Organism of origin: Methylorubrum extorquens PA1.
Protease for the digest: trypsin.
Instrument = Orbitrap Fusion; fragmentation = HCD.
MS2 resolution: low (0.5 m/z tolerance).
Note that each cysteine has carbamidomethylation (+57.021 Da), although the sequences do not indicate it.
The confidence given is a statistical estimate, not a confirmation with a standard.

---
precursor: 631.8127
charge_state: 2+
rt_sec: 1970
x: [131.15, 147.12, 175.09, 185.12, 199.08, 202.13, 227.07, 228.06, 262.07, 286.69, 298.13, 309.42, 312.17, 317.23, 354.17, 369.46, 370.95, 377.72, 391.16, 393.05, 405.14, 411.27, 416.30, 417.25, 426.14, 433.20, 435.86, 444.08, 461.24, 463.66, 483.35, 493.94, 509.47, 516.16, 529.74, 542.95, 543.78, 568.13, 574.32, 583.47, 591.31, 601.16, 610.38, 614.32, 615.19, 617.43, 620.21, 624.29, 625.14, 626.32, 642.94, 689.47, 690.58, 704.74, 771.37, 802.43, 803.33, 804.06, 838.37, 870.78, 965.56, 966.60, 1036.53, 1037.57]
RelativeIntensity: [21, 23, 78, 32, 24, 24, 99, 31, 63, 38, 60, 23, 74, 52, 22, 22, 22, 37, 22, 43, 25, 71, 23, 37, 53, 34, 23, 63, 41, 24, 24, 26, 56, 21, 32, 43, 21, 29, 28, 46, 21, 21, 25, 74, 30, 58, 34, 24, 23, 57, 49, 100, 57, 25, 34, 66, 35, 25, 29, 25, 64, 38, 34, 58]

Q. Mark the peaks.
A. 175.09 -> y1, 199.08 -> a2, 227.07 -> b2, 298.13 -> b3, 411.27 -> y3, 461.24 -> b4, 483.35 -> y7++, 574.32 -> b5, 583.47 -> y9++, 689.47 -> y5, 690.58 -> y5 isotope, 802.43 -> y6, 803.33 -> y6 isotope, 965.56 -> y7, 966.60 -> y7 isotope, 1036.53 -> y8

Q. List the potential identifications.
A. PEAYIYDHVR
Conf.: 0.99

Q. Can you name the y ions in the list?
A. y1, y3, y5, y6, y7, y8 and y9.

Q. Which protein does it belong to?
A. Acetyl-CoA C-acetyltransferase (KEC54_17890, A0AAX3WCM6), residues 2 to 11 (other genes whose proteins hold it: 1).